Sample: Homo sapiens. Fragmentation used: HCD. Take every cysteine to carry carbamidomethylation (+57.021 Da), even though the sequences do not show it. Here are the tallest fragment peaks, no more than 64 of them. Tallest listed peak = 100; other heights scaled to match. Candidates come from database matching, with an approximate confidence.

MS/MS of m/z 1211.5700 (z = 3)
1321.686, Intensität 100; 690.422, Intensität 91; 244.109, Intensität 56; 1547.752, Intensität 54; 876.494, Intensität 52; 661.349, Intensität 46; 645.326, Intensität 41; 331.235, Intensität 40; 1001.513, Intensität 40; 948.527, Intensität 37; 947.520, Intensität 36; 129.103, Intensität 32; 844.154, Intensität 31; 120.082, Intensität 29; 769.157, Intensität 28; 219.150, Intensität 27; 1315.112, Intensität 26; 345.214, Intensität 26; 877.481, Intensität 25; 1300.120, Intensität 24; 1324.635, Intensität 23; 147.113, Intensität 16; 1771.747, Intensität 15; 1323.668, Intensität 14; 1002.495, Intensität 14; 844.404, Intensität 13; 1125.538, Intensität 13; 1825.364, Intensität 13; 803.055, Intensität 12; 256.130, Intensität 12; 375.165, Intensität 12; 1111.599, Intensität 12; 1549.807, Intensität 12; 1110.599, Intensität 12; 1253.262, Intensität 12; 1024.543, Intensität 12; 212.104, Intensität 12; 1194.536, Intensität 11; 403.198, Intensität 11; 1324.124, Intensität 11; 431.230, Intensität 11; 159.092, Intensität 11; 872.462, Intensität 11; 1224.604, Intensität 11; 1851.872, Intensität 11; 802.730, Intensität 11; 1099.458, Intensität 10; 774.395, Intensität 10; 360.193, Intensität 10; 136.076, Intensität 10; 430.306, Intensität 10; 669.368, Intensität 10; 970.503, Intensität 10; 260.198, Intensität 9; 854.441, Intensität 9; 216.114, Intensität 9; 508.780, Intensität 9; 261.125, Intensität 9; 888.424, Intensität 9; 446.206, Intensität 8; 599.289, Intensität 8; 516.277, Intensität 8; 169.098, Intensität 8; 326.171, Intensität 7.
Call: [Carbamyl]-WIPASFLEPLDSPDETEDPEPNYAGEPYVAIK - very likely, 90%
Elemental formula: C166H238N36O56; Mass error: -0.0 ppm; Intensity explained: 54%
Ion assignments: y1 147.113, y2 260.198, y3 331.235, y4 430.306, y6 690.422, y8 876.494, y9 947.520, y10 1110.599, y12 1321.686, y12 2+ 661.349, y14 2+ 774.395, y1-H2O 129.103, y24-NH3 2+ 1315.112, internal PA 169.098, internal PN 212.104, internal PAS 256.130, internal PY 261.125, internal PLD 326.171, internal PYV 360.193, internal PNY 375.165, internal PASF 403.198, internal PYVA 431.230, internal PNYA 446.206, internal PASFLE 645.326, imm(F) 120.082, imm(Y) 136.076, imm(W) 159.092, y9 13C 948.527, y10 13C 1111.599